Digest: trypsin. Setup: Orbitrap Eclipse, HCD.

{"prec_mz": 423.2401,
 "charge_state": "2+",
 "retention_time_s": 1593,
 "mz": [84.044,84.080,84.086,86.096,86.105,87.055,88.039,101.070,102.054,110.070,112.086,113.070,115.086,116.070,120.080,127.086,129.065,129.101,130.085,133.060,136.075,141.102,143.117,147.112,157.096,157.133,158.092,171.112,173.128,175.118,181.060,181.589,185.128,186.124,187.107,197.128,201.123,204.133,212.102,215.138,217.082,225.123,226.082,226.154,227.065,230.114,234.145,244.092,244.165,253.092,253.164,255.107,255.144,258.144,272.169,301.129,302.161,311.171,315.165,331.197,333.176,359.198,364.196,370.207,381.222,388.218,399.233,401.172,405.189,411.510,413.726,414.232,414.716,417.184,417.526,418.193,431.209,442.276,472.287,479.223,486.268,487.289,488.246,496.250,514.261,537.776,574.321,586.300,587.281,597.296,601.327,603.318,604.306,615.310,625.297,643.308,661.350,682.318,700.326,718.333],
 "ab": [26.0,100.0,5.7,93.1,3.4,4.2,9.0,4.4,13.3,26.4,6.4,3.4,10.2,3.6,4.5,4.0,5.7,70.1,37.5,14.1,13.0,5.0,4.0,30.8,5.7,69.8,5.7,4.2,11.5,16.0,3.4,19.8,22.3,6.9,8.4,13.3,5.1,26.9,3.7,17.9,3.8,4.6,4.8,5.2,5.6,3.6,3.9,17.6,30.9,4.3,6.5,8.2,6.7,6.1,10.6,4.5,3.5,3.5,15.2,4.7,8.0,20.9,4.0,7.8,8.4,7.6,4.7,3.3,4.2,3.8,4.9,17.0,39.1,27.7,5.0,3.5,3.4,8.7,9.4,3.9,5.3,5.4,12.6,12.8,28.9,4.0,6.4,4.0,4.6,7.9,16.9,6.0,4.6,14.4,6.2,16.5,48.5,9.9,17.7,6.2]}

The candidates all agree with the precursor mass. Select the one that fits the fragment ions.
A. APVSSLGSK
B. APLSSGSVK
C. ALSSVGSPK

Answer: C
Matched b and y ions stand at 2 for A, 1 for B and 9 for C.

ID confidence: 0.99
Fragment matches: [(84.08, "Imm-K-NH3"), (86.10, "Imm-L/I"), (129.10, "y1-H2O"), (130.09, "y1-NH3"), (147.11, "y1"), (157.13, "a2"), (185.13, "b2"), (226.15, "y2-H2O"), (244.17, "y2"), (331.20, "y3"), (359.20, "b4"), (370.21, "y4-H2O"), (388.22, "y4"), (414.23, "p-H2O++"), (487.29, "y5"), (574.32, "y6"), (661.35, "y7")]